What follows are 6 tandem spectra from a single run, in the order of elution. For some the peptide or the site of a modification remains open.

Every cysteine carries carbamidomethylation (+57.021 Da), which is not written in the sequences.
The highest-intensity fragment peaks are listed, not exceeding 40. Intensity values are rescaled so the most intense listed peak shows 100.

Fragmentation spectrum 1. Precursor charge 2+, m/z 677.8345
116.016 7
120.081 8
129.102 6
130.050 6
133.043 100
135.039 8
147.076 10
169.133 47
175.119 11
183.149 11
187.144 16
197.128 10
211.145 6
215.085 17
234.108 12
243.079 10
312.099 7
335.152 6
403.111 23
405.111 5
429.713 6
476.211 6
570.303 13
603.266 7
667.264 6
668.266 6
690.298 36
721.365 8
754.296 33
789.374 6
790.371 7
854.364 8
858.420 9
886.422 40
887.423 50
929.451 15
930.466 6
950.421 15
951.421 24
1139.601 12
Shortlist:
#1 KFPSGTFEQVSQ - possible, 45%
Neutral mass: 1353.654 Da
Fragment matches:
147.08	y1
234.11	y2
130.05	y1-NH3
120.08	Imm-F

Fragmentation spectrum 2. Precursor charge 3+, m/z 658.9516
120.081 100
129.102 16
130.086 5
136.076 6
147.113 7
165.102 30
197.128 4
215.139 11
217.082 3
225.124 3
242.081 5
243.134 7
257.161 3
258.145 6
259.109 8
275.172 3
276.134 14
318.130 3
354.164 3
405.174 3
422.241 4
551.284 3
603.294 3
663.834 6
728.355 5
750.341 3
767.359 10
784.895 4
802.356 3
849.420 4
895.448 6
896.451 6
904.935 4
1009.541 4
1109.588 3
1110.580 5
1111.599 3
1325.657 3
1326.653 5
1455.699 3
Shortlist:
#1 YLHCEVYLCDTMNEK - possible, 60%
Neutral mass: 1973.833 Da
Fragment matches:
147.11	y1
802.36	b6
129.10	y1-H2O
130.09	y1-NH3
258.15	y2-H2O
136.08	Imm-Y

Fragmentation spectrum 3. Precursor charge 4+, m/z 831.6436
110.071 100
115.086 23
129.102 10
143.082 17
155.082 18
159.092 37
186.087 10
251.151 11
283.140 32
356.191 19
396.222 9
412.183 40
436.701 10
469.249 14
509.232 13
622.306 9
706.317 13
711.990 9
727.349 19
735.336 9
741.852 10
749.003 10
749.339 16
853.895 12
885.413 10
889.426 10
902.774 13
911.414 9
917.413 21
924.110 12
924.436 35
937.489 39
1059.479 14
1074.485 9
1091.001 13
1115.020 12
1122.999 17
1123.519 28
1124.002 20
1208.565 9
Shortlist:
#1 AAP[Oxidation]GQEPPEHMAELQRNEQEQPLGQWHLS - unlikely, 30%
#2 AAPGQEPPEHM[Oxidation]AELQRNEQEQPLGQWHLS - unlikely, 25%
Neutral mass: 3322.545 Da
Fragment matches, assuming the first:
356.19	y3
727.35	y6
937.49	y8
469.25	y8 2+
143.08	b2
885.41	b24 3+
115.09	a2
396.22	int(QPLG)
412.18	int(GQEP)
110.07	Imm-H
159.09	Imm-W

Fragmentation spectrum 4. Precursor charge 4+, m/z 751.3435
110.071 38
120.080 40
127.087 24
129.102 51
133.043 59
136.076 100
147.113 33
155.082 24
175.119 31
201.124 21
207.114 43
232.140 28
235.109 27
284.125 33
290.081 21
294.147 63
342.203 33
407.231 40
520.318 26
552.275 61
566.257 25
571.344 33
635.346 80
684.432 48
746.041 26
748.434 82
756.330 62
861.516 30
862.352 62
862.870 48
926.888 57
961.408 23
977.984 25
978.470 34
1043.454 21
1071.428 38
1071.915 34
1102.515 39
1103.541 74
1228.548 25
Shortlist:
#1 GPEGPQGP[Oxidation]P[Oxidation]GHQGP[Oxidation]P[Oxidation]GPDECEILDIIM[Oxidation]K - possible, 40%
#2 GPEGPQGP[Oxidation]P[Oxidation]GHQGPP[Oxidation]GP[Oxidation]DECEILDIIM[Oxidation]K - unlikely, 10%
#3 GPEGP[Oxidation]QGPP[Oxidation]GHQGP[Oxidation]P[Oxidation]GPDECEILDIIM[Oxidation]K - unlikely, 10%
Neutral mass: 3001.345 Da
Fragment matches, assuming the first:
147.11	y1
294.15	y2
407.23	y3
520.32	y4
635.35	y5
748.43	y6
861.52	y7
155.08	b2
284.13	b3
566.26	b6
1043.45	b11
1228.55	b13
756.33	b16 2+
926.89	b19 2+
1071.43	b21 2+
129.10	y1-H2O
571.34	y5-CH4SO
684.43	y6-CH4SO
127.09	a2
290.08	int(EC)
342.20	int(ILD)
110.07	Imm-H
133.04	Imm-C(cam)

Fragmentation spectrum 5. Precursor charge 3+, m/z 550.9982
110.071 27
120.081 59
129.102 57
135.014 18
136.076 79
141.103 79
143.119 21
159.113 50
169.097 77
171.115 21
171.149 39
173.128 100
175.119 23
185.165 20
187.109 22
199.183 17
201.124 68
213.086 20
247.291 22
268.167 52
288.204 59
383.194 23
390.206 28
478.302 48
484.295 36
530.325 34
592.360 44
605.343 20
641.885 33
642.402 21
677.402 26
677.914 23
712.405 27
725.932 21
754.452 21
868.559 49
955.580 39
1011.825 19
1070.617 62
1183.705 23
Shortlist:
#1 LSPAVIDSPLKLELR - confident, 99%
Share of listed intensity explained: 55%
Taxon: Homo sapiens
Neutral mass: 1649.973 Da
Fragment matches:
175.12	y1
288.20	y2
530.33	y4
868.56	y7
955.58	y8
478.30	y8 2+
1070.62	y9
1183.71	y10
592.36	y10 2+
641.89	y11 2+
677.40	y12 2+
725.93	y13 2+
201.12	b2
173.13	a2
141.10	int(PA-CO)
169.10	int(PA)
268.17	int(PAV)

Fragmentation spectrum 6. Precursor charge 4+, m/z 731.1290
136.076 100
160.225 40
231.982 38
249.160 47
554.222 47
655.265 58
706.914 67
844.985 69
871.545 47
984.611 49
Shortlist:
#1 N[Deamidated]ETHATYSNTLYLADEIIIRDLNIK - likely, 80%
Neutral mass: 2920.487 Da
Fragment matches:
871.55	y7
984.61	y8
706.91	y12 2+
844.99	y14 2+
554.22	b5
655.27	b6
136.08	Imm-Y

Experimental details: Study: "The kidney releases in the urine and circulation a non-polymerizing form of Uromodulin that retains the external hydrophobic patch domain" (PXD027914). The sample originates from Homo sapiens. Immunoprecipitation with anti-THP+EHP antibody; urea denaturation, TCEP reduction, chloroacetamide alkylation, PNGase F deglycosylation, trypsin/LysC or chymotrypsin digestion, C18 cleanup; Orbitrap Fusion Lumos (CID or EThcD) or Exploris 480 with FAIMS. Conditions of this sample: material: urine; method: Orbitrap Exploris 480, FAIMS 3 compensation voltages, 180 min gradient. Proteolysis was carried out with trypsin. For these spectra the fragmentation method was HCD.